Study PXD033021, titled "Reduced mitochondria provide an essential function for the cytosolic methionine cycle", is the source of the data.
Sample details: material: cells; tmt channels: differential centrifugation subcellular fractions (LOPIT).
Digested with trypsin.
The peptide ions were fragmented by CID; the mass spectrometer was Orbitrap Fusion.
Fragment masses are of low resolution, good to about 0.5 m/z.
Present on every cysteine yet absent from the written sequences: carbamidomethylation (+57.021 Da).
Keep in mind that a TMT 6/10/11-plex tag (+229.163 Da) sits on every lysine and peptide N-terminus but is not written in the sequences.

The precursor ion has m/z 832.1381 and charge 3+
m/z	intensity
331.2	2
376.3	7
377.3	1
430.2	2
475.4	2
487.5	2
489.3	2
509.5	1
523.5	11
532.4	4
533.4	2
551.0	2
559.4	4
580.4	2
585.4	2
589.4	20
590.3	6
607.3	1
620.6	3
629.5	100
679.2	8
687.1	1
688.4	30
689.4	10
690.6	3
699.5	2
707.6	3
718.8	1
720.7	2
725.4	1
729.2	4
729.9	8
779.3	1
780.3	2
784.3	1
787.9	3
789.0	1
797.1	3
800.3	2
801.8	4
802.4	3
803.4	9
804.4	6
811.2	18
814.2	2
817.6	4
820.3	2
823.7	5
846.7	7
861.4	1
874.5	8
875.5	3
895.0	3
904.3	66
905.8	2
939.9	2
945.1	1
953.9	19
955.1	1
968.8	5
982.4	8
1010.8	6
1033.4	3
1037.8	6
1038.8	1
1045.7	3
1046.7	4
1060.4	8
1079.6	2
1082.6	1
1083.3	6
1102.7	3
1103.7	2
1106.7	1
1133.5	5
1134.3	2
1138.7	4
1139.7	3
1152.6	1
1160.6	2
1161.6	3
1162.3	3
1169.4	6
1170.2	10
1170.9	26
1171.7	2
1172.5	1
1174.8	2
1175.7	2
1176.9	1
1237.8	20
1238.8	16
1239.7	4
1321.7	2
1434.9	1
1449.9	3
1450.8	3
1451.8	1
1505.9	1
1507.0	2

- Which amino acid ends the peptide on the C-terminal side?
  Lysine, symbol K.

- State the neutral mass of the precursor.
  Multiplying (m/z − 1.00728) by 3 gives a neutral mass of 2493.392 Da.

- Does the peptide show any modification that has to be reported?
  No, nothing to report.

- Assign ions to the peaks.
  376.3,y1 +K
475.4,y2 +V
532.4,y3 +G
589.4,y4 +G
803.4,y6 +DV
874.5,y7 +A
1037.8,y8 +Y
1138.7,y9 +T
1237.8,y10 +V
1449.9,y12 +PD
968.8,y14²⁺ +EK
559.4,b3 +TVE
1045.7,b5 +EK
523.5,b5²⁺
629.5,b7²⁺ +PD
679.2,b8²⁺ +V
811.2,b10²⁺ +TY
846.7,b11²⁺ +A
953.9,b13²⁺ +DV
982.4,b14²⁺ +G
1010.8,b15²⁺ +G
1060.4,b16²⁺ +V
688.4,y5 or b4
904.3,y13²⁺ or b12²⁺
377.3,y1+i
590.3,y4+i
804.4,y6+i
875.5,y7+i
1038.8,y8+i
1139.7,y9+i
1238.8,y10+i
1450.8,y12+i

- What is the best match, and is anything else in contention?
  * TVEEKPDVTYADVGGVK (prob. 99%)

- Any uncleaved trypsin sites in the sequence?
  None present.

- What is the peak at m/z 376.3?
  m/z 376.3 is due to y1, that is, the last residue (K), charge 1+.

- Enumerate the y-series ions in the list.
  y1, y2, y3, y4, y6, y7, y8, y9, y10, y12 and y14.